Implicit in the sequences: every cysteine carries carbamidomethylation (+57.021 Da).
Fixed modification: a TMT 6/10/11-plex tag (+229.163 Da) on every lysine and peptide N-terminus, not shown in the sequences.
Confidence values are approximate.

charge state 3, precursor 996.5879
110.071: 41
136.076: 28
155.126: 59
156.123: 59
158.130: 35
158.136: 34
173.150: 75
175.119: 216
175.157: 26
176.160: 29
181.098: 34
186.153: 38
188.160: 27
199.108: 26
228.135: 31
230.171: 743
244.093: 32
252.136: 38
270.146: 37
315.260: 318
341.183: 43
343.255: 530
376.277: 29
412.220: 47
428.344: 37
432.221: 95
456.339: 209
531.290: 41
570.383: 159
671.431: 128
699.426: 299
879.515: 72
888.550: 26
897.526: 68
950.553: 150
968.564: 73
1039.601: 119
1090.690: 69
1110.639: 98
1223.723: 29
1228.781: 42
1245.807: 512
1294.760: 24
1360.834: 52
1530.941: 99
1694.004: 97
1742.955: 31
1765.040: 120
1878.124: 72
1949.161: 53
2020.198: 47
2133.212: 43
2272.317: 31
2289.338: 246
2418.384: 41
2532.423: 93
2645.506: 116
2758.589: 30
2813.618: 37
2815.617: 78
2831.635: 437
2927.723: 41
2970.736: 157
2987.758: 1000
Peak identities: y(1) 175.119, y(4) 432.221, y(5) 531.290, y(6) 888.550, y(7) 1245.807, y(8) 1360.834, y(10) 1530.941, y(11) 1694.004, y(12) 1765.040, y(13) 1878.124, y(14) 1949.161, y(15) 2020.198, y(18) 2289.338, y(19) 2418.384, y(20) 2532.423, y(21) 2645.506, b(1) 343.255, b(2) 456.339, b(3) 570.383, b(4) 699.426, b(6) 897.526, b(7) 968.564, b(8) 1039.601, b(9) 1110.639, b(10) 1223.723, b(11) 1294.760, b(15) 1742.955, y(7)-NH3 1228.781, y(18)-NH3 2272.317, b(6)-H2O 879.515, b(7)-H2O 950.553, a(1) 315.260, a(2) 428.344, a(4) 671.431, p 2987.758, int. PT-H2O 181.098, int. PT 199.108, int. IN 228.135, int. NE 244.093, int. PTA-H2O 252.136, int. PTA 270.146, int. PTAA 341.183, int. PTAAA 412.220, Imm-Y 136.076, cleaved tag 230.171
Peptide call: IINEPTAAAIAYGLDKKVGAER (99%)
PTMs: only the fixed ones | Precursor mass error: -0.2 ppm | Intensity explained: 83% | Bond coverage: 17 of 21 | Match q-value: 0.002 | Source protein: Heat shock cognate 71 kDa protein (HSPA8, P11142) | Species: Homo sapiens | Observed mass: 2986.742 Da | Residues whose order the peaks leave open: P5-T6, G13-L14, G19-E21

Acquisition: Organism: Homo sapiens. Sample details: strain: iPSC line with NKX2-1 GFP and SFTPC tdTomato reporters; material: iPSC-derived alveolar epithelial type 2 cells; genotype: doxycycline-inducible KRAS G12D in AAVS1; extract: whole proteome; tmt mix: doxycycline vs vehicle. Digestion of the proteins employed trypsin. Recorded on Q Exactive HF-X. Where isotope peaks gave a fragment's charge, it was converted to its singly charged m/z.